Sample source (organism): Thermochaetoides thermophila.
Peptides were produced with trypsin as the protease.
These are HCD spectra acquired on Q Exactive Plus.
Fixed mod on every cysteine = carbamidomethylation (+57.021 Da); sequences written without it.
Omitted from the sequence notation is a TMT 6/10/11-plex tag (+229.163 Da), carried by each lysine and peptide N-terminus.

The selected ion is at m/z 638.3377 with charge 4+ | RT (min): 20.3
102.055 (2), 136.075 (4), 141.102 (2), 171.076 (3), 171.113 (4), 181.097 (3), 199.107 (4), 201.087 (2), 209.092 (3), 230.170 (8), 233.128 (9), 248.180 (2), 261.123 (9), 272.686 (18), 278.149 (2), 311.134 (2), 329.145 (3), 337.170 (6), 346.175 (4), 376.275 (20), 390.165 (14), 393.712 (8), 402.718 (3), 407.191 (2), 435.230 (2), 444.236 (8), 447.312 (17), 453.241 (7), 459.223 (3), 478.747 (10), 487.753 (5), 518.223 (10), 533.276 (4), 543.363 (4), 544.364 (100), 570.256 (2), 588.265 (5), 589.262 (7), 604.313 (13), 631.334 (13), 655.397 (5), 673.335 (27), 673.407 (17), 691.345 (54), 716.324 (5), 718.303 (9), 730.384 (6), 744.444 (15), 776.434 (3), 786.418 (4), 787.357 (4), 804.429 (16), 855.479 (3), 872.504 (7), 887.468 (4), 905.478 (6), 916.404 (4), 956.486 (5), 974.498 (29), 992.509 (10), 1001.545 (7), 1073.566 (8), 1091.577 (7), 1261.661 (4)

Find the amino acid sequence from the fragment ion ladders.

The neutral mass of the precursor (m/z 638.3377, 4+) is 2549.322 Da.

y ladder (C-terminus first), start = water + proton (19.018):
y1 376.275: +357.257 = K(+229.16)
y2 447.312: +71.037 = A
y3 544.364: +97.052 = P
y4 673.407: +129.043 = E
y5 744.444: +71.037 = A
y6 872.504: +128.060 = Q
y7 1001.545: +129.041 = E
y9 1261.661: +260.116 = a gap that may be L/I + M(+15.99), or P + Y (this step gives no order)
Remainder from the last y ion to MH+: 1288.67 = a gap, not read here

In the b series, reading runs from the N-terminus and begins at a proton (1.007):
b 533.276: +532.269 = a gap, not read here
b 604.313: +71.037 = A
b 691.345: +87.032 = S
b 804.429: +113.084 = L/I
b 905.478: +101.049 = T
b 992.509: +87.031 = S
b 1091.577: +99.068 = V

b 1091.577 plus y 1261.661 differs from the neutral mass plus two protons by 198.10 = a gap that may be P + T (this step gives no order)

What the steps support is <532.269>ASLTSV<198.10><260.116>EQAEPAK; they leave the rest open. Mass does not tell L from I, so L stands for either.

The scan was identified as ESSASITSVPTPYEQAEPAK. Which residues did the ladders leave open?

- (tmt)-ESS: calculated 532.270, observed 532.269
- PT: calculated 198.100, observed 198.10
- PY: calculated 260.116, observed 260.116
Peptide mass: 2549.327 Da (calculated).

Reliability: very high, 99%
Annotated peaks:
- E immonium, 102.06
- Y immonium, 136.08
- int(PT-28), 171.11
- int(PT-18), 181.10
- int(PT), 199.11
- int(AE), 201.09
- tag ion, 230.17
- int(PY-28), 233.13
- int(PY), 261.12
- y3^2, 272.69
- int(EQA-18), 311.13
- int(EQA), 329.15
- y1, 376.28
- int(PYE), 390.17
- y2, 447.31
- int(PTPY), 459.22
- int(PYEQ), 518.22
- b3, 533.28
- y3, 544.36
- int(PTPYE), 588.27
- int(PYEQA), 589.26
- b4, 604.31
- y9^2, 631.33
- y4-18, 655.40
- b5-18, 673.34
- y4, 673.41
- b5, 691.35
- int(PTPYEQ), 716.32
- int(PYEQAE), 718.30
- y11^2, 730.38
- y5, 744.44
- a6, 776.43
- b6-18, 786.42
- b6, 804.43
- y6-17, 855.48
- y6, 872.50
- b7-18, 887.47
- b7, 905.48
- b8-18, 974.50
- b8, 992.51
- y7, 1001.55
- b9-18, 1073.57
- b9, 1091.58
- y9, 1261.66